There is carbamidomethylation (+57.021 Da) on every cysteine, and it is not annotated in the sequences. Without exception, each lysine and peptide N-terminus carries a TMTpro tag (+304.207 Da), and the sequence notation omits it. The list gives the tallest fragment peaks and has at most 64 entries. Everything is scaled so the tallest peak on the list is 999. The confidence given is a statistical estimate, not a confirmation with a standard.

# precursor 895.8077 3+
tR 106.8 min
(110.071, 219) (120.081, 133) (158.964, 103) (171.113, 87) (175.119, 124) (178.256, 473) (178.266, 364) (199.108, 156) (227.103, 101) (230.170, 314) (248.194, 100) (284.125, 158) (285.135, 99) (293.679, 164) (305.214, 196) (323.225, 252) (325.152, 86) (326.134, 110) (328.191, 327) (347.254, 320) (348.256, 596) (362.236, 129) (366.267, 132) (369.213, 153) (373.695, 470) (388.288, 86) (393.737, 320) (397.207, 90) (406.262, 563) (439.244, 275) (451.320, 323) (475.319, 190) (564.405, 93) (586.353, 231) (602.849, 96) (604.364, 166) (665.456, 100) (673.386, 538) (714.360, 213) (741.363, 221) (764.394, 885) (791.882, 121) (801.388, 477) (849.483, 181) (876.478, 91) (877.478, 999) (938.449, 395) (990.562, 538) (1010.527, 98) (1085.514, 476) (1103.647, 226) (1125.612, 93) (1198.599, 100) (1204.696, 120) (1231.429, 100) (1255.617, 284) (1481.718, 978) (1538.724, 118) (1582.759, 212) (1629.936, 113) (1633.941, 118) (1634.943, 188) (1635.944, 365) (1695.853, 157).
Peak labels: y1 (175.12); y6 (714.36); y7 (801.39); y8 (938.45); y9 (1085.51); y10 (1198.60); y11 (1255.62); y13 (1481.72); y13++ (741.36); y14 (1582.76); y14++ (791.88); y15 (1695.85); b1 (406.26); b3 (604.36); b4 (764.39); b5 (877.48); b6 (990.56); b7 (1103.65); b8 (1204.70); b3-H2O (586.35); a2 (475.32); a5 (849.48); internal GI (171.11); internal PT (199.11); internal PE (227.10); internal PEG (284.13); internal FH (285.14); internal PEGI (397.21); H immonium (110.07); F immonium (120.08); tag ion (305.21)
Possible peptides:
#1 TPTCLLLTPEGIFHSFGYTAR (prob. 99%)
Mods: only the fixed ones | Chemical formula: C117[13C]7H190N28[15N]2O34S | Intensity explained: 56% | Backbone bonds with an ion: 14 of 20 | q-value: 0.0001 | From protein: Heat shock 70 kDa protein 12B (Hspa12b, Q9CZJ2) | Position in protein: 103-123 | Observed mass: 2684.401 Da

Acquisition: This sample is of Mus musculus origin. Conditions of this sample: material: heart. The peptides result from digestion with trypsin. Tandem mass spectra were obtained on Orbitrap Fusion Lumos by means of HCD fragmentation.